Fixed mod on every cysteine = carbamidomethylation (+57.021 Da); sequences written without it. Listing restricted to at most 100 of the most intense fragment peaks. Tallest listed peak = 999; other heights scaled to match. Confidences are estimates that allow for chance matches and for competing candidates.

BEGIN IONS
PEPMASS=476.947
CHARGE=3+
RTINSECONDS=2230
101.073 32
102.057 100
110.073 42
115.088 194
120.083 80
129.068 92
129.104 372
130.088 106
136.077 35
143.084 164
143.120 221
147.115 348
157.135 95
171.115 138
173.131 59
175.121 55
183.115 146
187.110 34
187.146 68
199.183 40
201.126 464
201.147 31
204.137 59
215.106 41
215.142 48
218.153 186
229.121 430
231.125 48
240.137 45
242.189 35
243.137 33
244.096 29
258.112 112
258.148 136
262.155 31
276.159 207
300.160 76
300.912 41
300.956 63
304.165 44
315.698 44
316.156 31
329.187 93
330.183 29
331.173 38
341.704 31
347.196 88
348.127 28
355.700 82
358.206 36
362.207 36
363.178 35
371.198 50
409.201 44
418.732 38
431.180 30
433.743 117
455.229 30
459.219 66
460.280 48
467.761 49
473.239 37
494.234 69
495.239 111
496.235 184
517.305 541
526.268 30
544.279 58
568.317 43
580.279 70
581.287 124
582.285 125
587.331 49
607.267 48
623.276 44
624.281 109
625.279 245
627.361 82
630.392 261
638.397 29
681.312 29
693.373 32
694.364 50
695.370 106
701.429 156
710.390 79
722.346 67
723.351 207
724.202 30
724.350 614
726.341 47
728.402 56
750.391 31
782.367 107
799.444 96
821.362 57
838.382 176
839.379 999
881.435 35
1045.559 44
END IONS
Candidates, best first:
1. AAIKNETALGLEAK 99%
Share of listed intensity explained: 35%; Backbone bonds with an ion: 11 of 13; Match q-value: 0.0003; Residues whose order the peaks leave open: N5-E6
Annotated peaks: 102.057 (imm. E) | 115.088 (a2) | 129.104 (y1-H2O) | 130.088 (y1-NH3) | 143.084 (b2) | 147.115 (y1) | 201.126 (y2-NH3) | 218.153 (y2) | 300.160 (internal GLE) | 315.698 (y6^2) | 329.187 (y3-H2O) | 347.196 (y3) | 355.700 (b7-H2O^2) | 371.198 (internal GLEA) | 460.280 (y4) | 473.239 (internal KNET) | 517.305 (y5) | 587.331 (y11^2) | 627.361 (b6) | 630.392 (y6) | 701.429 (y7) | 710.390 (b7-H2O) | 728.402 (b7) | 799.444 (b8) | 1045.559 (y10)

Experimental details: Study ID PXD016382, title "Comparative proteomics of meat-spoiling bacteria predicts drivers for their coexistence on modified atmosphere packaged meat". Sample details: material: bacterial cells; medium: meat simulation medium; time: exponential growth phase. The digesting enzyme was trypsin. Which instrument and fragmentation? Q Exactive HF-X and HCD.